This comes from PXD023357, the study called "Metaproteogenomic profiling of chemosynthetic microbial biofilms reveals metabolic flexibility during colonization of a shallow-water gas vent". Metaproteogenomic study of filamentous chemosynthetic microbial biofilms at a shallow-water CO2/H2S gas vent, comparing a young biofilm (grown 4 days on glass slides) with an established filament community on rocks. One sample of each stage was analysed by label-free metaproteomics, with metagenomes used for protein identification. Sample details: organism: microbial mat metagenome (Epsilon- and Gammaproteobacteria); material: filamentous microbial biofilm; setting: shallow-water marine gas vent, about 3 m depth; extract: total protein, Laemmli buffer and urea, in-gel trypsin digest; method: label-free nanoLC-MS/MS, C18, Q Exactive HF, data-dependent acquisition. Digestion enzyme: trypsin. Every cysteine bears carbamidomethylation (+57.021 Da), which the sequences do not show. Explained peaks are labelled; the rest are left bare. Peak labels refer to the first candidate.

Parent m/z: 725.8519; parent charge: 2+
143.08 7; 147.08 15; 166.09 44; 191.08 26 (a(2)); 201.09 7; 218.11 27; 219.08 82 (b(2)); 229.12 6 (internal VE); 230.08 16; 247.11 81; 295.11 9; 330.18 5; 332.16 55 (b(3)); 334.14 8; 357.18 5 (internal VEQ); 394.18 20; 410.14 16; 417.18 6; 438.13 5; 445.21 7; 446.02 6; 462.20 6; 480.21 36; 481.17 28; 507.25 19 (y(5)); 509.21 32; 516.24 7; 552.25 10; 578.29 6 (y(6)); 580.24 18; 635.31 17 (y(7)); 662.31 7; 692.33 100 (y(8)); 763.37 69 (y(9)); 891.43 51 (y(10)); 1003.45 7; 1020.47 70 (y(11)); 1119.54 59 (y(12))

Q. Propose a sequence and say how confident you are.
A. SMIVEQAGGASSTGR - high

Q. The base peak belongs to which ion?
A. At m/z 692.33 the ion is y(8), which denotes the last 8 residues (GGASSTGR), charge 1+.

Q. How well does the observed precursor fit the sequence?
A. Theoretical m/z 725.8514; mass error +0.7 ppm.

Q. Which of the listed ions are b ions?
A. b2 and b3.

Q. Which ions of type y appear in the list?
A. y5, y6, y7, y8, y9, y10, y11 and y12.